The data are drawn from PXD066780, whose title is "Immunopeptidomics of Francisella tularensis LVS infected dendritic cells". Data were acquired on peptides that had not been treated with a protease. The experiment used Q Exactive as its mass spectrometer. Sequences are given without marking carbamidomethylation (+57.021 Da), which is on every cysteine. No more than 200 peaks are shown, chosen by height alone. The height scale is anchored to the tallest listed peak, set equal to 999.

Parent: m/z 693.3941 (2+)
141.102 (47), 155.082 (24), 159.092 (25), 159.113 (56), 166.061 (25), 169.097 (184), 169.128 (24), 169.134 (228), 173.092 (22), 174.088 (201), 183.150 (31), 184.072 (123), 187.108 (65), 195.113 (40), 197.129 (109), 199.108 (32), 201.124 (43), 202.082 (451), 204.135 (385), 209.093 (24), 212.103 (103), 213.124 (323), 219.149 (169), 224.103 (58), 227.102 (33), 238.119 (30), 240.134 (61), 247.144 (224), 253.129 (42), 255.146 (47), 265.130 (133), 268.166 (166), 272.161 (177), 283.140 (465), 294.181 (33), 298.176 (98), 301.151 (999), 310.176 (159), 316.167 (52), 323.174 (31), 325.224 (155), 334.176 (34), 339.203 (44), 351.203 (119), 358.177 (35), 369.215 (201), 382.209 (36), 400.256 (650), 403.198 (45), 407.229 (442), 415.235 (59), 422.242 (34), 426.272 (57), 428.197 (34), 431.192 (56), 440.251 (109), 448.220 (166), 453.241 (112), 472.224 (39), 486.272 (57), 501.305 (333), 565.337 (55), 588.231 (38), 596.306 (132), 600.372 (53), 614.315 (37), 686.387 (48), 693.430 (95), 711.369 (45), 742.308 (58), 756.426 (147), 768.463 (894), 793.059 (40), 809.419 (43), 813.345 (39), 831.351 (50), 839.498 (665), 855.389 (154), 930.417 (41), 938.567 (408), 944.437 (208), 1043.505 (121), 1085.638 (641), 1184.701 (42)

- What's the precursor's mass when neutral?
  1384.774 Da [(m/z − 1.00728) × 2].

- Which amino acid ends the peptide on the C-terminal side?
  The residue is glycine (G).

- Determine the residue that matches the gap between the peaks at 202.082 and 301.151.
  gap=99.069; residue=valine (V); residue mass=99.068

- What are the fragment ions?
  141.102 = int. AP-28, 169.097 = int. AP, 169.134 = int. PV-28, 174.088 = a2, 184.072 = b2-18, 187.108 = y2-17, 197.129 = int. PV, 199.108 = int. TP, 201.124 = int. VT, 202.082 = b2, 204.135 = y2, 219.149 = int. VF-28, 240.134 = int. APA, 247.144 = int. VF, 268.166 = int. VAP, 272.161 = int. AVT, 283.140 = b3-18, 298.176 = int. VTP, 301.151 = b3, 316.167 = int. SVF-18, 325.224 = int. PVK, 334.176 = int. SVF, 339.203 = int. VAPA, 369.215 = int. PAVT, 400.256 = y4, 415.235 = int. FVAP, 426.272 = int. TPVK, 431.192 = b4-17, 448.220 = b4, 501.305 = y5, 565.337 = int. PAVTPV, 600.372 = y6, 768.463 = y8, 839.498 = y9, 938.567 = y10, 1085.638 = y11, 1184.701 = y12

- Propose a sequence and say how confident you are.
  1. NSVFVAPAVTPVKG: 0.99

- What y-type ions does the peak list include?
  y2, y4, y5, y6, y8, y9, y10, y11 and y12.

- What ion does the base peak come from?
  m/z: 301.151 | Ion: b3 | Description: the first 3 residues (NSV), charge 1+

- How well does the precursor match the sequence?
  Theoretical m/z 693.3930; mass error +1.6 ppm.

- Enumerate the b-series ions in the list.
  b2, b3 and b4.